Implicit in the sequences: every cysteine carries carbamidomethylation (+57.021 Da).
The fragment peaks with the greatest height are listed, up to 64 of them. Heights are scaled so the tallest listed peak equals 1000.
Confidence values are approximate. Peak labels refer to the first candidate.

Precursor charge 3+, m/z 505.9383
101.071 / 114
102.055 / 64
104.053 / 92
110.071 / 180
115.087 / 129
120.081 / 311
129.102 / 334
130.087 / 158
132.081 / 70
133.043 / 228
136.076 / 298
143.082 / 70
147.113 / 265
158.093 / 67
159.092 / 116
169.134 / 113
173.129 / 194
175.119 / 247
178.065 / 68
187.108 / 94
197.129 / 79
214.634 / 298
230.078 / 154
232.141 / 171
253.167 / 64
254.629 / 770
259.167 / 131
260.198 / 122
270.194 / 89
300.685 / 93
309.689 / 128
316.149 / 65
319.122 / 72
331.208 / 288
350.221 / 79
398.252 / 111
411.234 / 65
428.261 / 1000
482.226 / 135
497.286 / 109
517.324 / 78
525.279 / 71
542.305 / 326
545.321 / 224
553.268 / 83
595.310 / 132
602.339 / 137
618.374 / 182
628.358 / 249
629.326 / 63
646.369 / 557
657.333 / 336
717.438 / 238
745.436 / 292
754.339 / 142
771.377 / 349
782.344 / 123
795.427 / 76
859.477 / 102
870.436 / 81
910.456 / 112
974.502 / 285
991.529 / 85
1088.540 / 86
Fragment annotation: [(101.071, "immonium Q"), (120.081, "immonium F"), (158.093, "y1-NH3"), (169.134, "int PV-CO"), (175.119, "y1"), (197.129, "int PV"), (214.634, "y4 2+"), (230.078, "int ND"), (232.141, "y2"), (253.167, "b2-NH3"), (270.194, "b2"), (331.208, "y3"), (398.252, "b3"), (411.234, "y4-NH3"), (428.261, "y4"), (517.324, "a4"), (525.279, "y5-NH3"), (542.305, "y5"), (545.321, "b4"), (618.374, "a5"), (628.358, "b5-H2O"), (646.369, "b5"), (657.333, "y6"), (717.438, "a6"), (745.436, "b6"), (754.339, "y7-NH3"), (771.377, "y7"), (859.477, "b7"), (870.436, "y8"), (974.502, "b8"), (1088.540, "b9")]
What it could be: {"LRQFTVNDNPVGR": "99%"}
Cleavages seen: 11 of 12

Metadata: The protein sample was treated with trypsin for digestion. Run on LTQ Orbitrap Elite, fragmented with HCD.